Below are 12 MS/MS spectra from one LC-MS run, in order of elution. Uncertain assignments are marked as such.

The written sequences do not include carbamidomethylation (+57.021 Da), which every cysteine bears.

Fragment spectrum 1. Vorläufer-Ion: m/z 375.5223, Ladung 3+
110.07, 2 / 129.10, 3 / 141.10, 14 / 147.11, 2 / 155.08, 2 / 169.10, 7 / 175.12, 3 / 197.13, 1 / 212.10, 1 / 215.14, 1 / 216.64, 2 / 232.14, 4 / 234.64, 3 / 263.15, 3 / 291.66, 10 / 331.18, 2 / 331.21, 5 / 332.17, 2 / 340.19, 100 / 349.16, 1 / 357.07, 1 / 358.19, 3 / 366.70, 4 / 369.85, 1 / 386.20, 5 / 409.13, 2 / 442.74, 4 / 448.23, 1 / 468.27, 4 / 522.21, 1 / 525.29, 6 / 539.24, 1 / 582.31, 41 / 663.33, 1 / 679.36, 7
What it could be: no peptide assigned
Precursor neutral mass: 1123.545 Da

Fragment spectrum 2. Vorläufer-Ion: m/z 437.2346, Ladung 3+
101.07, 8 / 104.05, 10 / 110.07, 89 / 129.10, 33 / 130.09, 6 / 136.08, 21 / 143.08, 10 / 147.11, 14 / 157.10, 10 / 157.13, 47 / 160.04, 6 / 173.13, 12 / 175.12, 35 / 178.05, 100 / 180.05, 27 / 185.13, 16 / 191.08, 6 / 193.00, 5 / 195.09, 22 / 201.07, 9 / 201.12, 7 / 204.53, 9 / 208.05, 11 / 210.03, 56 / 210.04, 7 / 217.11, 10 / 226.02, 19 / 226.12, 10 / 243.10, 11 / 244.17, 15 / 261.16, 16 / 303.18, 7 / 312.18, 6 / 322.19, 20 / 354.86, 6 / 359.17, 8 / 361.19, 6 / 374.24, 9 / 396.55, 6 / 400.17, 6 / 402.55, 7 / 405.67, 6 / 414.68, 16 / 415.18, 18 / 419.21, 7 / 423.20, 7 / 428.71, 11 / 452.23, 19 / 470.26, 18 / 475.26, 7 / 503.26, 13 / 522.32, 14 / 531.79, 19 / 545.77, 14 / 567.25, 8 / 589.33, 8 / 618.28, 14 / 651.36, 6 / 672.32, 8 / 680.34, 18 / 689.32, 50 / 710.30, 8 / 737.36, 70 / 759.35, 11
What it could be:
1) SPLHGTQNTINK (0.65)
Precursor neutral mass: 1308.682 Da
Peak identities: 101.07 = imm. Q, 110.07 = imm. H, 129.10 = y1-H2O, 130.09 = y1-NH3, 147.11 = y1, 157.10 = a2, 261.16 = y2, 361.19 = b7++, 374.24 = y3, 589.33 = y5

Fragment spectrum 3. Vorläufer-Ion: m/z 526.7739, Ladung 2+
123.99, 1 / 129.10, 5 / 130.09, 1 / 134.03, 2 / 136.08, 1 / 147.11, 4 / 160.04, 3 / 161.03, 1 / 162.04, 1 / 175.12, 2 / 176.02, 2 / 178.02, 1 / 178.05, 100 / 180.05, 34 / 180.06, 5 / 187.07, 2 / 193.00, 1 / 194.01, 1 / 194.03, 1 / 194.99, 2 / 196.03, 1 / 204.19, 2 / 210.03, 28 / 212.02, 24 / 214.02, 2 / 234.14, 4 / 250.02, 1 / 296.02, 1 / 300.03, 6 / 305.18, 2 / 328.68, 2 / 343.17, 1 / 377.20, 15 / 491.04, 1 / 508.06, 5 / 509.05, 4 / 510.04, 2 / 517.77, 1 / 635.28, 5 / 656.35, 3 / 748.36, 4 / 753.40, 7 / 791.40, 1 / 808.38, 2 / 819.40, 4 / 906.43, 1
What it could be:
1) RADYEIASK (0.85)
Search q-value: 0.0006
Precursor neutral mass: 1051.533 Da
Peak identities: 129.10 = y1-H2O, 130.09 = y1-NH3, 136.08 = imm. Y, 147.11 = y1, 234.14 = y2, 305.18 = y3, 343.17 = b3, 517.77 = parent-H2O++, 635.28 = b5, 748.36 = b6, 791.40 = a7, 808.38 = y7-NH3, 819.40 = b7, 906.43 = b8

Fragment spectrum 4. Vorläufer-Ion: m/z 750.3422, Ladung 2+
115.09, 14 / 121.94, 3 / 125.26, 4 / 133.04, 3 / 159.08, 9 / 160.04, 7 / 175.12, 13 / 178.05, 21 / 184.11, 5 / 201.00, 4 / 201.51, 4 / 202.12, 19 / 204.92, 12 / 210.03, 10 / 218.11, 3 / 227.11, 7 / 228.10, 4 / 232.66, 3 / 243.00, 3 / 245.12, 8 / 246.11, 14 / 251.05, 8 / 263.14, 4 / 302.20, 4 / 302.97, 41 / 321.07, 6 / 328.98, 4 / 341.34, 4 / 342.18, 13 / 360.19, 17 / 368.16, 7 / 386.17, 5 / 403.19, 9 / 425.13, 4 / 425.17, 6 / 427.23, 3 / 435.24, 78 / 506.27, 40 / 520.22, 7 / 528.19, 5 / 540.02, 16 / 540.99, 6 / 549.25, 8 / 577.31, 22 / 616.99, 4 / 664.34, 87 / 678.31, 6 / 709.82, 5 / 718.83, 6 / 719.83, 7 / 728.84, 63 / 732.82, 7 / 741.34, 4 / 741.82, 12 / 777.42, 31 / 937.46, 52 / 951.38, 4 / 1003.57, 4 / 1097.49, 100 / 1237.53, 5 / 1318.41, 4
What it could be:
1) TGSRCCISAAPYR picked at isotope +1 (0.90)
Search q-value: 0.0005
Precursor neutral mass: 1498.670 Da (M+1 peak)
Peak identities: 133.04 = imm. C(cam), 159.08 = b2, 175.12 = y1, 218.11 = a3, 228.10 = b3-H2O, 246.11 = b3, 321.07 = int CC, 435.24 = y3, 506.27 = y4, 549.25 = y9++, 577.31 = y5, 664.34 = y6, 741.34 = parent-NH3++, 777.42 = y7, 937.46 = y8, 1097.49 = y9

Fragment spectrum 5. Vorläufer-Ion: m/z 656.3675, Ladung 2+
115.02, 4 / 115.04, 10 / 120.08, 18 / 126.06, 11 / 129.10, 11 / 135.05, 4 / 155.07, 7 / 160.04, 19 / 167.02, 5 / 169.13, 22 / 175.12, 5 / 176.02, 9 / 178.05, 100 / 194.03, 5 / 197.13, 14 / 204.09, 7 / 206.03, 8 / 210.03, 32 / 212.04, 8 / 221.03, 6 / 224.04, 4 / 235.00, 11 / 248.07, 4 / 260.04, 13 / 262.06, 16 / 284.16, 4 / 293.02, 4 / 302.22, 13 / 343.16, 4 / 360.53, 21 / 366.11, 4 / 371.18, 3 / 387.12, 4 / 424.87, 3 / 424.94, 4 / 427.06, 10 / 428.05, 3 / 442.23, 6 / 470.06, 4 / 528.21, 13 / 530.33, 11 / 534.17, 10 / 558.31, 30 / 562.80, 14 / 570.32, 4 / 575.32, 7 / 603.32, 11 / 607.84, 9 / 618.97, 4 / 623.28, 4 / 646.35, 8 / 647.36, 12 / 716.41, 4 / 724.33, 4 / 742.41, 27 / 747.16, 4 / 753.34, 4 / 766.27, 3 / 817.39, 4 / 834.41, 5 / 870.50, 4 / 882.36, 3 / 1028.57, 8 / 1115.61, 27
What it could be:
1) PVSGTKPDLIER (0.99)
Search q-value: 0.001
Protein match: Myocardin-related transcription factor B (MRTFB, Q9ULH7)
Precursor neutral mass: 1310.720 Da
Peak identities: 169.13 = a2, 175.12 = y1, 197.13 = b2, 284.16 = b3, 442.23 = b5, 530.33 = y4, 558.31 = y10++, 570.32 = b6, 607.84 = y11++, 647.36 = parent-H2O++, 742.41 = y6, 870.50 = y7, 1028.57 = y9, 1115.61 = y10

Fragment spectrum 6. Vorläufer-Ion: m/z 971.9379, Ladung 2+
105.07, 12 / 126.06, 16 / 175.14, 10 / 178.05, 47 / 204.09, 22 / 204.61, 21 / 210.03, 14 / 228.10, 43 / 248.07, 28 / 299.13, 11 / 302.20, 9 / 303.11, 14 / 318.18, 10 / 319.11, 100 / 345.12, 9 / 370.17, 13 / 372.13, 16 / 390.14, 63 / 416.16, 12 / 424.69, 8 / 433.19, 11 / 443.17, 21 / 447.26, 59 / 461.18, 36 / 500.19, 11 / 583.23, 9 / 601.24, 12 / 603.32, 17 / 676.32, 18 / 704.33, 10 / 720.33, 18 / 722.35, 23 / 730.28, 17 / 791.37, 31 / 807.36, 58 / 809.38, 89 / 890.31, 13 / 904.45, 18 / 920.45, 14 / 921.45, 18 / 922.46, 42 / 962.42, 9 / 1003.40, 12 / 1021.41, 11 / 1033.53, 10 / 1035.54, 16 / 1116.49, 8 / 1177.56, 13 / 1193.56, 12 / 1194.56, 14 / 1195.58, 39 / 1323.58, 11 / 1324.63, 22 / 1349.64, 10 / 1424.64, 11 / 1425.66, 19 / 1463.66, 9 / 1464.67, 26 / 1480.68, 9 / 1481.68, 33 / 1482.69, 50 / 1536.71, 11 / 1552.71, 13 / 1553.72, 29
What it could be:
1) M[+15.9949]AGAGGGNDIQWCFSQVK picked at isotope +1 (0.30)
Precursor neutral mass: 1941.861 Da (M+1 peak)
Peak identities: 433.19 = a6, 443.17 = b6-H2O, 461.18 = b6, 500.19 = b7-H2O, 704.33 = y11-NH3++, 962.42 = parent-H2O++, 1177.56 = y9-H2O, 1195.58 = y9, 1424.64 = y11, 1463.66 = y12-H2O, 1464.67 = y12-NH3, 1481.68 = y12, 1482.69 = y12 isotope

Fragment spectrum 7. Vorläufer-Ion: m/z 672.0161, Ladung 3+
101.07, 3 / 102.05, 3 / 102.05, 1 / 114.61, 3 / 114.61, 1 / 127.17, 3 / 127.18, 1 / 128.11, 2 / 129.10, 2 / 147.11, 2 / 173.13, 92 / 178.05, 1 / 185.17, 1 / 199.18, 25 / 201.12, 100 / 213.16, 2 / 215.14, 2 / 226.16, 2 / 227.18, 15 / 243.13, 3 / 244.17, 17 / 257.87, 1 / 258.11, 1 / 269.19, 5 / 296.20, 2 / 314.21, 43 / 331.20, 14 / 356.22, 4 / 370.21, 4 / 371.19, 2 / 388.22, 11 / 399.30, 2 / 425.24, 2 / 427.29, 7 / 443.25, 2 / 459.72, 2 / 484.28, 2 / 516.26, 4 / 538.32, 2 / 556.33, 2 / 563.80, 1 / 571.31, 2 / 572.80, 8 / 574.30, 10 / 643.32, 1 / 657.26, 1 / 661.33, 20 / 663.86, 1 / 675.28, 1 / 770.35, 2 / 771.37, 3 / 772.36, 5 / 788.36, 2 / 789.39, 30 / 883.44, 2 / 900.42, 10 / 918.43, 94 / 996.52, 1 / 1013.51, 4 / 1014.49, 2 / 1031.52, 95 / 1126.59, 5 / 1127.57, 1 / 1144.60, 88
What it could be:
1) QESLQERKQALYEYAR picked at isotope +2 (0.35)
2) IISLWSKSSFDGASLASDK picked at isotope +2 (0.05)
Another sequence also explains some of the peaks.
Precursor neutral mass: 2013.026 Da (M+2 peak)
Peak identities (best match): 101.07 = a1, 258.11 = b2, 571.31 = y9++, 1013.51 = y8, 1127.57 = b9

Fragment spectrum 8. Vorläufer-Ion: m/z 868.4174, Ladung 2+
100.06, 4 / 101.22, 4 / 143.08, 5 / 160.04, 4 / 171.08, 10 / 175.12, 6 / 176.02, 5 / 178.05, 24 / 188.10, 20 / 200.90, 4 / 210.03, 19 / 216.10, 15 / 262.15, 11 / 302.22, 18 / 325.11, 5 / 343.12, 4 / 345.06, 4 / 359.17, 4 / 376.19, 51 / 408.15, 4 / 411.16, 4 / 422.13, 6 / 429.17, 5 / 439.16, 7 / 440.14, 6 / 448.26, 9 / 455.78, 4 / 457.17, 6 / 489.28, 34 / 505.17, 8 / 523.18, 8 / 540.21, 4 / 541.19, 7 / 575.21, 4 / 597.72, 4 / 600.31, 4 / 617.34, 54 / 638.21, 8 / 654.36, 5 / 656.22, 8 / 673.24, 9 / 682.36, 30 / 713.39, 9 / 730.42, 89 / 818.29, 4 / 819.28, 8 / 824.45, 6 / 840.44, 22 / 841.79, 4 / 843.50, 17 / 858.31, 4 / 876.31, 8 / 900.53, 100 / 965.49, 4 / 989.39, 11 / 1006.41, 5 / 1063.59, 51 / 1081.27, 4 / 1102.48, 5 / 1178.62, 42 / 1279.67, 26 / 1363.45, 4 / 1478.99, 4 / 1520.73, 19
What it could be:
1) NTD[-18.0106]GSTDYGILQINSR (0.55)
2) NTDGS[-18.0106]TDYGILQINSR (0.35)
These differ only in where the modification sits.
Protein match: Lysozyme C (LYZ, P00698)
Precursor neutral mass: 1734.820 Da
Peak identities (best match): 175.12 = y1, 188.10 = a2, 216.10 = b2, 262.15 = y2, 343.12 = int TD[-18.0106]GS, 359.17 = y3-NH3, 376.19 = y3, 429.17 = a5, 439.16 = b5-H2O, 440.14 = b5-NH3, 457.17 = b5, 489.28 = y4, 540.21 = b6-H2O, 541.19 = b6-NH3, 600.31 = y5-NH3, 617.34 = y5, 656.22 = b7-NH3, 673.24 = b7, 713.39 = y6-NH3, 730.42 = y6, 818.29 = b8-H2O, 819.28 = b8-NH3, 843.50 = y7, 876.31 = b9-NH3, 900.53 = y8, 989.39 = b10-NH3, 1006.41 = b10, 1063.59 = y9, 1102.48 = b11-NH3, 1178.62 = y10, 1279.67 = y11, 1520.73 = y14

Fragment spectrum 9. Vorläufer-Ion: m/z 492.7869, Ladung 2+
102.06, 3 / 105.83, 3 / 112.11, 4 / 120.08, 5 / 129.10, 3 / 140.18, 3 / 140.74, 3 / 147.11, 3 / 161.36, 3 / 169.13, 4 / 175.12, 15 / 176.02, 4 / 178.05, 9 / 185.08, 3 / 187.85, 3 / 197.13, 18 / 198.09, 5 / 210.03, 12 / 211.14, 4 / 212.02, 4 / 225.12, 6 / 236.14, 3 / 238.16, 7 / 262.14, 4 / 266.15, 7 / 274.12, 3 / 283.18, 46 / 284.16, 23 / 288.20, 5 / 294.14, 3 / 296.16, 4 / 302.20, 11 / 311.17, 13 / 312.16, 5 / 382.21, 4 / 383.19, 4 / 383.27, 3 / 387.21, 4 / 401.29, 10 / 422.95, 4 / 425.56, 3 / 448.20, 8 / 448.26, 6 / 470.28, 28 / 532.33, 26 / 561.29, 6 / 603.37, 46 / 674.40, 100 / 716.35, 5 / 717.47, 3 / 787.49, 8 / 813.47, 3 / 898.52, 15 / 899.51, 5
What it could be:
1) NT[-18.0106]LAAMLIR (0.90)
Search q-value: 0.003
Protein match: Bifunctional ligase/repressor BirA (birA, P06709)
Precursor neutral mass: 983.559 Da
Peak identities: 169.13 = int T[-18.0106]L-CO, 175.12 = y1, 197.13 = int T[-18.0106]L, 198.09 = b2, 274.12 = int AAM, 283.18 = a3, 288.20 = y2, 294.14 = b3-NH3, 311.17 = b3, 382.21 = b4, 387.21 = int LAAM, 401.29 = y3, 532.33 = y4, 603.37 = y5, 674.40 = y6, 787.49 = y7

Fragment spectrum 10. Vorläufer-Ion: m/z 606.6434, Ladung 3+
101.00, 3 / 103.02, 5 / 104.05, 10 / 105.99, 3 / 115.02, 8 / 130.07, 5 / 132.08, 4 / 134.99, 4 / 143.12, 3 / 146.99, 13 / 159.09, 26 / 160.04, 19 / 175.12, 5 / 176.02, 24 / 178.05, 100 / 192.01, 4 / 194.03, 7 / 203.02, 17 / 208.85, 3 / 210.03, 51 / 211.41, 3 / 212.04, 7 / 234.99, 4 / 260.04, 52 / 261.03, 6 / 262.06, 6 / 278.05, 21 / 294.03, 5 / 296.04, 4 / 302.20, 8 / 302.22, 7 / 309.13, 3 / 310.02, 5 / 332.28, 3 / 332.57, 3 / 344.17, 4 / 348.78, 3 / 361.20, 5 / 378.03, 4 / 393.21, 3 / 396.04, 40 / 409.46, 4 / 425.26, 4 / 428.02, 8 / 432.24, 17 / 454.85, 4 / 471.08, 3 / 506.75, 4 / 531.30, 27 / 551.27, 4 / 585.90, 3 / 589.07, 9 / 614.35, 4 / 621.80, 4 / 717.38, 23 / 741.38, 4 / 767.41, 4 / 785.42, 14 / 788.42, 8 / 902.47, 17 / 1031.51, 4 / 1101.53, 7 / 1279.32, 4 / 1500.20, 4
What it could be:
1) K[+14.0157]IVSDGNGMNAWVAWR (0.85)
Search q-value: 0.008
Protein match: Lysozyme C (LYZ, P00698)
Precursor neutral mass: 1816.908 Da
Peak identities: 104.05 = imm. M, 159.09 = imm. W, 175.12 = y1, 344.17 = y2-NH3, 361.20 = y2, 393.21 = b8++, 432.24 = y3, 506.75 = b10-H2O++, 531.30 = y4, 551.27 = b11++, 614.35 = b6, 717.38 = y5, 767.41 = b8-H2O, 785.42 = b8, 788.42 = y6, 902.47 = y7, 1101.53 = b11

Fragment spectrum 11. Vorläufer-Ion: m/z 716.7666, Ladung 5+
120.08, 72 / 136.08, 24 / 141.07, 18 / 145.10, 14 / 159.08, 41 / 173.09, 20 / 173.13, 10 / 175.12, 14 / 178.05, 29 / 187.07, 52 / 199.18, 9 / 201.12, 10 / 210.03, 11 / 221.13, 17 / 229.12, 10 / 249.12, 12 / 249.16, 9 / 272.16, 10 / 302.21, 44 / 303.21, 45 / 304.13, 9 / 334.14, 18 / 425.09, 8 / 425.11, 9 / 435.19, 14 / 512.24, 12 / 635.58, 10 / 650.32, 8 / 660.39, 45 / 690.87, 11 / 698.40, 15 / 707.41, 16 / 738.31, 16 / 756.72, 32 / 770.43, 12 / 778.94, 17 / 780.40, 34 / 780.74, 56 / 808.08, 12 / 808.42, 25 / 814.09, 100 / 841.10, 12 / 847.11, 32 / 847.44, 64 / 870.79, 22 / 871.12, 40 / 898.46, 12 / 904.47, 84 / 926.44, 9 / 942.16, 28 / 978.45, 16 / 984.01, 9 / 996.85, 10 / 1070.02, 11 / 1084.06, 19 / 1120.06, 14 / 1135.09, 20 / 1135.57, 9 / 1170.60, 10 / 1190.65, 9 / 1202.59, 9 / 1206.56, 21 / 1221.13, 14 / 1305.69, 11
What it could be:
1) GEFTGTYITAVTATSNEIKESPLHGTQNTIN[+0.9840]KR (0.65)
2) GEFTGTYITAVTATSN[+0.9840]EIKESPLHGTQNTINKR (0.10)
3) GEFTGTYITAVTATSNEIKESPLHGTQN[+0.9840]TINKR (0.05)
4) GEFTGTYITAVTATSNEIKESPLHGTQ[+0.9840]NTINKR (0.05)
These differ only in where the modification sits.
Protein match: Avidin (AVD, P02701)
Precursor neutral mass: 3578.797 Da
Peak identities (best match): 120.08 = imm. F, 136.08 = imm. Y, 145.10 = int TA-CO, 159.08 = a2, 173.09 = int TA, 173.13 = int VT-CO, 175.12 = y1, 187.07 = b2, 201.12 = int VT, 221.13 = int FT-CO, 229.12 = int IN[+0.9840], 249.12 = int FT, 272.16 = int TAV, 303.21 = y2, 334.14 = b3, 435.19 = b4, 738.31 = b7-H2O, 756.72 = y20+++, 780.40 = y21+++, 814.09 = y22+++, 847.11 = y23+++, 847.44 = y23+++ isotope, 870.79 = y24+++, 871.12 = y24+++ isotope, 904.47 = y25+++, 942.16 = y26+++, 1084.06 = y19++, 1305.69 = y24++

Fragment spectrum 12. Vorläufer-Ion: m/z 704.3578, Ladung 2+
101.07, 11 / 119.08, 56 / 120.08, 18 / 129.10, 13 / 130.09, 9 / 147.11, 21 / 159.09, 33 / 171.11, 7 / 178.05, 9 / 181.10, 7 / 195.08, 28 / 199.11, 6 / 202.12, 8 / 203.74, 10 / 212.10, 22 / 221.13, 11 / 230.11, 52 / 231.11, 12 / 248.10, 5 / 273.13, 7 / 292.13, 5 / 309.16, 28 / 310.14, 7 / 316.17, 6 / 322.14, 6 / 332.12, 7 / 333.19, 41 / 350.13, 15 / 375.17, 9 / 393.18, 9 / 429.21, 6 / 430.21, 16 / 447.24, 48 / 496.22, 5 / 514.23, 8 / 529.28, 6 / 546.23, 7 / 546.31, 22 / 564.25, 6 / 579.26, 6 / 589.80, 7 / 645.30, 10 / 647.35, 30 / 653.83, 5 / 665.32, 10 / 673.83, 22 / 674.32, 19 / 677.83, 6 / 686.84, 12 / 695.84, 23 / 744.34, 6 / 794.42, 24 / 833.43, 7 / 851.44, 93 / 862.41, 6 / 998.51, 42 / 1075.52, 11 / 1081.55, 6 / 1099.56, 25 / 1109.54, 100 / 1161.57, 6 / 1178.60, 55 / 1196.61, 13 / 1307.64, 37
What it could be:
1) TQPT[-18.0106]FGFTVNWK (0.70)
Precursor neutral mass: 1406.701 Da
Peak identities: 101.07 = imm. Q, 120.08 = imm. F, 129.10 = y1-H2O, 130.09 = y1-NH3, 147.11 = y1, 159.09 = imm. W, 181.10 = int PT[-18.0106], 202.12 = a2, 212.10 = b2-H2O, 230.11 = b2, 231.11 = int T[-18.0106]F, 309.16 = b3-H2O, 310.14 = b3-NH3, 316.17 = y2-NH3, 333.19 = y2, 393.18 = b4-NH3, 430.21 = y3-NH3, 447.24 = y3, 529.28 = y4-NH3, 546.31 = y4, 589.80 = y10++, 647.35 = y5, 653.83 = y11++, 695.84 = parent-NH3++, 744.34 = b7-NH3, 794.42 = y6, 833.43 = y7-H2O, 851.44 = y7, 862.41 = b8, 998.51 = y8, 1075.52 = b10, 1081.55 = y9, 1161.57 = y10-NH3, 1178.60 = y10

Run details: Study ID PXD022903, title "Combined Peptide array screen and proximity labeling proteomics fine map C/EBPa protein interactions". The biological material was derived from Homo sapiens. Recorded for this sample: strain: NB4; material: cells; genotype: BirA* ligase only (control); extract: neutravidin pulldown of biotinylated proteins; method: BioID, label-free DDA, Q Exactive HF-X. Digest: trypsin. These are HCD spectra.